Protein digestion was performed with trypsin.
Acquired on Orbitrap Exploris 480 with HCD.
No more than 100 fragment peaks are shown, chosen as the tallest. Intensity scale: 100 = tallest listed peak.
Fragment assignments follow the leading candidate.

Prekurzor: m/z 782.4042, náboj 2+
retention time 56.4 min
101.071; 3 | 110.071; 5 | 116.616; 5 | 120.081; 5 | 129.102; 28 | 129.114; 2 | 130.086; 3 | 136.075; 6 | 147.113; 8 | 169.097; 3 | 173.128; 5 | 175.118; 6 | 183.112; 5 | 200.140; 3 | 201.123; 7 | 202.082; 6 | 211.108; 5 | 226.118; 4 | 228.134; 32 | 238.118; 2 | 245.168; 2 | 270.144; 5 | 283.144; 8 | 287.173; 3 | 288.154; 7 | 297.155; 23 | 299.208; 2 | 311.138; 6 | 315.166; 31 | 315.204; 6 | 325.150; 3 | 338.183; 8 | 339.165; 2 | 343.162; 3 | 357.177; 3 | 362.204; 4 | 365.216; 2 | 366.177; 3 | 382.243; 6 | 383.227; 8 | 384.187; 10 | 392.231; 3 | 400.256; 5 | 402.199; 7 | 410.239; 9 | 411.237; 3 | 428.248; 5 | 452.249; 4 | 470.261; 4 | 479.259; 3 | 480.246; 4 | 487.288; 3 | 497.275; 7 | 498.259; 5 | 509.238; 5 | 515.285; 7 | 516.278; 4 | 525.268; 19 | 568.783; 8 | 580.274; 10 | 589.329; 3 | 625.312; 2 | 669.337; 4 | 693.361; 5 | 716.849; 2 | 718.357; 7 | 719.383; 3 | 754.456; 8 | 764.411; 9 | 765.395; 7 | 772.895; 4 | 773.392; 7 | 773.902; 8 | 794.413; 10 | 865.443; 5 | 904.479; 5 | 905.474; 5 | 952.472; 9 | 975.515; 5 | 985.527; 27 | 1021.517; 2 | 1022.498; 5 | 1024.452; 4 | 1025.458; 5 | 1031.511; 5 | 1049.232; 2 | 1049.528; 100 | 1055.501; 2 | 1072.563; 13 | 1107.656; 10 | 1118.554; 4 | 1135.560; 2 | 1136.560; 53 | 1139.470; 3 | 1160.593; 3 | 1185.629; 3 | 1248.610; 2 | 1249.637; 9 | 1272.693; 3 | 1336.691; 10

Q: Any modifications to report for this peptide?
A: Yes, the peptide is modified: oxidation on M12.

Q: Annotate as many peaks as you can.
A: 147.11 -> y1; 362.20 -> y3; 509.24 -> y4; 580.27 -> y5; 693.36 -> y6; 794.41 -> y7; 865.44 -> y8; 952.47 -> y9; 1049.53 -> y10; 525.27 -> y10++; 1136.56 -> y11; 568.78 -> y11++; 1249.64 -> y12; 228.13 -> b2; 315.17 -> b3; 428.25 -> b4; 515.29 -> b5; 129.10 -> y1-H2O; 130.09 -> y1-NH3; 516.28 -> y5-CH4SO; 985.53 -> y10-CH4SO; 1031.51 -> y10-H2O; 1072.56 -> y11-CH4SO; 1118.55 -> y11-H2O; 716.85 -> y14-H2O++; 211.11 -> b2-NH3; 297.16 -> b3-H2O; 410.24 -> b4-H2O; 497.28 -> b5-H2O; 498.26 -> b5-NH3; 200.14 -> a2; 287.17 -> a3; 400.26 -> a4; 487.29 -> a5; 773.39 -> precursor-H2O++; 173.13 -> int SL-CO; 183.11 -> int SL-H2O; 201.12 -> int SL; 202.08 -> int NS; 270.14 -> int SLS-H2O; 288.15 -> int SLS; 343.16 -> int SPSA; 357.18 -> int PSAT; 402.20 -> int NSLS; 470.26 -> int PSATL; 101.07 -> Q immonium

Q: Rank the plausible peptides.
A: LNSLSPSATLAM(ox)SQK
Match confidence: 0.99

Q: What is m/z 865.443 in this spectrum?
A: m/z 865.443 is labelled y8, which refers to the last 8 residues (ATLAMSQK), charge 1+.

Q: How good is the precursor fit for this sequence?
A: Since the calculated m/z is 782.4060, the error works out to -2.3 ppm.

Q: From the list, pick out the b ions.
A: b2, b3, b4 and b5.

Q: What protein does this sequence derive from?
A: Aminotransferase (BT_2415, Q8A529, Bacteroides thetaiotaomicron), residues 8 to 22; number of other genes with the same peptide: 6.